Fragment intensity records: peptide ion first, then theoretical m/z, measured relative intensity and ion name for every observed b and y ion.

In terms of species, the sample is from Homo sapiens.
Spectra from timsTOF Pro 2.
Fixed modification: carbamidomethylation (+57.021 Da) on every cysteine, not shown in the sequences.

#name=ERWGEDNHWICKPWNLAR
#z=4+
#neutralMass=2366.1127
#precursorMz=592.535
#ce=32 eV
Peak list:
672.356  100 <y10(2+)>,
442.759  94 <y7(2+)>,
473.283  84 <y4>,
512.715  84 <b8(2+)>,
522.774  82 <y8(2+)>,
378.711  77 <y6(2+)>,
1024.423  63 <b8>,
246.156  61 <y2>,
773.321  53 <b6>,
659.362  40 <y5>,
662.297  32 <b10(2+)>,
884.510  32 <y7>,
887.364  19 <b7>,
1044.541  18 <y8>,
756.415  16 <y6>,
1323.587  16 <b10>

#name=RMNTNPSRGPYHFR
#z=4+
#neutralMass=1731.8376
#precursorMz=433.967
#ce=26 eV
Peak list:
558.789  100 <y9(2+)>,
466.746  45 <y7(2+)>,
503.239  42 <b4>,
402.192  25 <b3>,
322.187  21 <y2>,
360.185  15 <y5(2+)>,
510.262  15 <y8(2+)>,
617.282  14 <b5>,
459.246  11 <y3>,
776.384  10 <y6>,
288.149  5 <b2>,
719.362  5 <y5>

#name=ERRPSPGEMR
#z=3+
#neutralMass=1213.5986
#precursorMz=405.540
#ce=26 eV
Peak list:
492.223  100 <y4>,
306.159  84 <y2>,
435.202  67 <y3>,
455.230  65 <b8(2+)>,
589.276  63 <y5>,
543.285  42 <y9(2+)>,
773.361  38 <y7>,
442.252  34 <b3>,
676.308  29 <y6>,
465.235  29 <y8(2+)>,
520.751  28 <b9(2+)>,
286.151  26 <b2>,
270.156  24 <b4(2+)>,
390.709  14 <b7(2+)>,
780.411  13 <b7>,
539.305  8 <b4>